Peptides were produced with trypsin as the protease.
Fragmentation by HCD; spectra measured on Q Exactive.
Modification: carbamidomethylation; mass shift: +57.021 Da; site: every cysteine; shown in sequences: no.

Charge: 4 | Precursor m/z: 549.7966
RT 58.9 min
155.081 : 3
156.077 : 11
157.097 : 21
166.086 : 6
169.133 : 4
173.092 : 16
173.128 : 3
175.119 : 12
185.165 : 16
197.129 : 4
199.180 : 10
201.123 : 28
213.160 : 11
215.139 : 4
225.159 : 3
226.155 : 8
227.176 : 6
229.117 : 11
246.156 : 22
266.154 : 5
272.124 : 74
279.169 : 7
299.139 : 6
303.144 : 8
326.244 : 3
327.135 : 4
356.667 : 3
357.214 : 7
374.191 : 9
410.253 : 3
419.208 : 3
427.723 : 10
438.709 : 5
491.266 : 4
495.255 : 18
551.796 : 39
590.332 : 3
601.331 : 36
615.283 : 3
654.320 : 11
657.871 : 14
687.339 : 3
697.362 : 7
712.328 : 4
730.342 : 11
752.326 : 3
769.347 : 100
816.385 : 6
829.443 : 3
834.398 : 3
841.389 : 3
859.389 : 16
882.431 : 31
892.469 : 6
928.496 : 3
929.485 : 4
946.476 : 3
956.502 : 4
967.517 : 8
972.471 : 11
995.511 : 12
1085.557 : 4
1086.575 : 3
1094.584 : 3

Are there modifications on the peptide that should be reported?
No reportable modification.

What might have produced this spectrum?
GPVREDDILVLLESEREAR, probability 99%

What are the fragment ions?
b2	155.081
internal-PV-CO	169.133
y1	175.119
internal-LV-CO	185.165
internal-PV	197.129
internal-IL-CO	199.180
internal-DI-CO	201.123
internal-LV	213.160
a3	226.155
internal-IL	227.176
internal-DI	229.117
y2	246.156
y4^2+	266.154
internal-ILV	326.244
y6^2+	374.191
b4	410.253
y7^2+	438.709
y8^2+	495.255
y9^2+	551.796
y10^2+	601.331
b6	654.320
y11^2+	657.871
internal-PVREDD	712.328
y6-NH3	730.342
b7-NH3	752.326
b7	769.347
y14^2+	829.443
y7-NH3	859.389
b8	882.431
a9	967.517
y8-NH3	972.471
b9	995.511
y9-NH3	1085.557
b10	1094.584

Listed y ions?
y1, y2, y4, y6, y7, y8, y9, y10, y11 and y14.

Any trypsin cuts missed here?
2 found, after R4 and R16.

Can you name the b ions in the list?
b2, b4, b6, b7, b8, b9 and b10.